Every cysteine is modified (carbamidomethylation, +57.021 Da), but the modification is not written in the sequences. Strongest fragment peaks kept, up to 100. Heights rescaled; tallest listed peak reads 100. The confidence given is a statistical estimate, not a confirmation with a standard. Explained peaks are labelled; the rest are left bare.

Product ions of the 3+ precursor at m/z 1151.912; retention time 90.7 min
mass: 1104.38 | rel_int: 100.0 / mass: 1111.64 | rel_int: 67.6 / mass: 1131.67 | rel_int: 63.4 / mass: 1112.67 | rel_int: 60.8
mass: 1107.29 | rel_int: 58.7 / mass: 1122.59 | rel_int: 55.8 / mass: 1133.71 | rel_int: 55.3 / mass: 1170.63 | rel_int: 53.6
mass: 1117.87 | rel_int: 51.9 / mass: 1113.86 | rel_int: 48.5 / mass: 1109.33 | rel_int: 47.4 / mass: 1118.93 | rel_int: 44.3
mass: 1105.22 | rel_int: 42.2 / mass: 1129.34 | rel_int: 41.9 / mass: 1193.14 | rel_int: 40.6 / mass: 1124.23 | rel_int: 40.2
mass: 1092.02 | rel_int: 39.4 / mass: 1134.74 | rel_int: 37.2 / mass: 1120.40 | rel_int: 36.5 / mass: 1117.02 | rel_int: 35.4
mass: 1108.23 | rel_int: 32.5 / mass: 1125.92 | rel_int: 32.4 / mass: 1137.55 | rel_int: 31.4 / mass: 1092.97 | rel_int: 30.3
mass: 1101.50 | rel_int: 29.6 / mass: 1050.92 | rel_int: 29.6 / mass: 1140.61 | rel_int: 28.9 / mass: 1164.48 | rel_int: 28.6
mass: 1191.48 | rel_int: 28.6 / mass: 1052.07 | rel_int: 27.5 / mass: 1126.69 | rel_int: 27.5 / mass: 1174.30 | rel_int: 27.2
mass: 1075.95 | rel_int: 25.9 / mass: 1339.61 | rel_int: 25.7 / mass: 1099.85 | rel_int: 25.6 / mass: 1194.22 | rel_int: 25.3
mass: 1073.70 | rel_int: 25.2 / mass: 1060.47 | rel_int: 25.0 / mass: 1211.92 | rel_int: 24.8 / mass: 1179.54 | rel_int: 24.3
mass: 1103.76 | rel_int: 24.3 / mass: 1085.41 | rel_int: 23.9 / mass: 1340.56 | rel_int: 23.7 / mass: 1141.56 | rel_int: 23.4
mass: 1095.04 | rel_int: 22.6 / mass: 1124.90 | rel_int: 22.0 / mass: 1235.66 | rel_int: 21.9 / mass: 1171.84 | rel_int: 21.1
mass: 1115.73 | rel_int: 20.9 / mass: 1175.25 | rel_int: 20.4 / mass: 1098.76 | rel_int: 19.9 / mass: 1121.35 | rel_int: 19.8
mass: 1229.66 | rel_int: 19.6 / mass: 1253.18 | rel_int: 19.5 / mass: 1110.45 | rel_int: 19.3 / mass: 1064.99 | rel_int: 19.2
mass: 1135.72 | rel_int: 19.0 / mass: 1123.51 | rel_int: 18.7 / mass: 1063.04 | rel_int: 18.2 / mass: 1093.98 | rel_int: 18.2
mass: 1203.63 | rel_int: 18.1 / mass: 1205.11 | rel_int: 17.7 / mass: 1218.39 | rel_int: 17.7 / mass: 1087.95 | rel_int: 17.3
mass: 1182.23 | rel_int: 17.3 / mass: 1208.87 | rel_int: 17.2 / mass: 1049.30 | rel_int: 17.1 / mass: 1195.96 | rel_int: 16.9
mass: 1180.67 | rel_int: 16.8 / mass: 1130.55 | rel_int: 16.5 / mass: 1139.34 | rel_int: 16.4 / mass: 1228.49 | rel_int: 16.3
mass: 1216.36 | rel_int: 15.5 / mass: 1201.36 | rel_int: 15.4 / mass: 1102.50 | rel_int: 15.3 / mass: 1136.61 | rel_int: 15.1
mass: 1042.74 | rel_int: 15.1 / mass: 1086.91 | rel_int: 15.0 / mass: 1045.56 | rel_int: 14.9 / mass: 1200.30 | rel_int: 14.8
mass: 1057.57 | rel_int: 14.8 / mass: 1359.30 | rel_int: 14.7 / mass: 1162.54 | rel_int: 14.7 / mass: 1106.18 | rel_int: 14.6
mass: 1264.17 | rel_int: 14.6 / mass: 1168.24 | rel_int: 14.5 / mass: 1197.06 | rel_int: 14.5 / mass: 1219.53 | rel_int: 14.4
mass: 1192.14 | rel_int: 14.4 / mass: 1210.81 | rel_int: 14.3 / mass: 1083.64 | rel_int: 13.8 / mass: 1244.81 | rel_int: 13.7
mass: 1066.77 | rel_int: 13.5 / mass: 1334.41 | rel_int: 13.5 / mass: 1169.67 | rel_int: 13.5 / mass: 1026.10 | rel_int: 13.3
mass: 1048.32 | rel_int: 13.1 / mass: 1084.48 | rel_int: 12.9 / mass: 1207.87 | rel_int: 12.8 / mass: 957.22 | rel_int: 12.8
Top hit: not identified

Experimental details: Sample from Mus musculus. Sample details: material: pulmonary artery smooth muscle cells; genotype: BMPR2 mutant, PERK conditional knockout; treatment: hypoxia. enzyme=trypsin. What were the spectra measured on? Orbitrap Fusion ETD. Fragment tolerance: 0.5 m/z.